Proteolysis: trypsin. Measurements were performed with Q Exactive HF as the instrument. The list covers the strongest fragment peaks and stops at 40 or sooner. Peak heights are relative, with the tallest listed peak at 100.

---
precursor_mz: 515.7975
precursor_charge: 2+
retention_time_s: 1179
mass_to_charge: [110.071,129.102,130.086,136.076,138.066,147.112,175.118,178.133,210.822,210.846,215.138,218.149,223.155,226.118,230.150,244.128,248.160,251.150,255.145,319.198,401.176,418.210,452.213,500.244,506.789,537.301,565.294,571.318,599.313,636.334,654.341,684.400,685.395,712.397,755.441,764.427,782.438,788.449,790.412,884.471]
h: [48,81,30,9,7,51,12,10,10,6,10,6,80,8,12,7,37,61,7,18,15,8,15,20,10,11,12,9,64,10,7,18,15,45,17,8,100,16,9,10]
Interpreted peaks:
129.102	y1-H2O
130.086	y1-NH3
147.112	y1
230.150	y2-H2O
248.160	y2
319.198	y3
401.176	b3
500.244	b4
506.789	parent-H2O++
571.318	a5
599.313	b5
684.400	a6
712.397	b6
Ranked matches:
1) REDVVIATK [0.99]
PTMs: none | Chemical formula: C44H79N13O15 | Calculated monoisotopic mass: 1029.5819 Da | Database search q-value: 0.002 | Neutral mass: 1029.580 Da